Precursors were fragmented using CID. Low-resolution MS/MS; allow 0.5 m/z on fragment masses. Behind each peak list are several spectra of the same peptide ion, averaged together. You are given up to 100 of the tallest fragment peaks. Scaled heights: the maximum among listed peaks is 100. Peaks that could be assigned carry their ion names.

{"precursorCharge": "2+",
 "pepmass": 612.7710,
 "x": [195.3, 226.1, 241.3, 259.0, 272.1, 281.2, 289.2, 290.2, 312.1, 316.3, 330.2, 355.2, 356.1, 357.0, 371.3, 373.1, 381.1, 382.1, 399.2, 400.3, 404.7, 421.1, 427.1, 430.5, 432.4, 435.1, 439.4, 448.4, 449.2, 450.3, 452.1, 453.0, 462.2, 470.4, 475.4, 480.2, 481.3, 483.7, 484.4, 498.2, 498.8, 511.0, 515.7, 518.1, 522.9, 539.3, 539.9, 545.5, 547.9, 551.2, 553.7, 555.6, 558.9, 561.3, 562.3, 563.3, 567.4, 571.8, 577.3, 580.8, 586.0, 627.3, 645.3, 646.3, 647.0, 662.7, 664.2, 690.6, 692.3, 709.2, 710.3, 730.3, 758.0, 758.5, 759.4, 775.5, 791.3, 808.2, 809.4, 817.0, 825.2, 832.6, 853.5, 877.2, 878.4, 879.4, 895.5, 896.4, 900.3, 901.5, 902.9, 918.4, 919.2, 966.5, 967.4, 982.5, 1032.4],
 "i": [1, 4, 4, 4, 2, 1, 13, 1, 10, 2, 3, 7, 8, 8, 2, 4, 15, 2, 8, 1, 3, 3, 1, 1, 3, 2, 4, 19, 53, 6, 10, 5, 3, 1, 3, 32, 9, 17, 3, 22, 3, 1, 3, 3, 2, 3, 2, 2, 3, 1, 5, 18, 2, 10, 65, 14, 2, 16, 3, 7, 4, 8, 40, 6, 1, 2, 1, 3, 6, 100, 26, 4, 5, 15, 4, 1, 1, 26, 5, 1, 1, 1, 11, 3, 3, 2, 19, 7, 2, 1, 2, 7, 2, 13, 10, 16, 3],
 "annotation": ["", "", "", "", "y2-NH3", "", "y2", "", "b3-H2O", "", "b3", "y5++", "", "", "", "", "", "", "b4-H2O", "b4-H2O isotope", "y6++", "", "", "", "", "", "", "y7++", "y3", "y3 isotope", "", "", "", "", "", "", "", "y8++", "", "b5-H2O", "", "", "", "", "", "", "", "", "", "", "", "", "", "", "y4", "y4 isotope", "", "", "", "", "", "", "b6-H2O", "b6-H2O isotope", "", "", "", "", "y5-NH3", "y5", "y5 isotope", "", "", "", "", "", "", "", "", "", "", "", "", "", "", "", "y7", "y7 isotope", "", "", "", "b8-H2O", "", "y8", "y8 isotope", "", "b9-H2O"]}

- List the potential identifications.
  {"EEASVM[+15.9949]LC[+57.0215]NR": 0.99}

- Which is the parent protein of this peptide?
  ER protein translocation subcomplex subunit sec67 (sec67, O14085), residues 106 to 115.

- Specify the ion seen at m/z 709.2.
  Ion: y5. m/z: 709.2. Corresponds to the last 5 residues (MLCNR), charge 1+.

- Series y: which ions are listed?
  y2, y3, y4, y5, y6, y7 and y8.

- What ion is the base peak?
  The ion y5 accounts for m/z 709.2: the last 5 residues (MLCNR), charge 1+.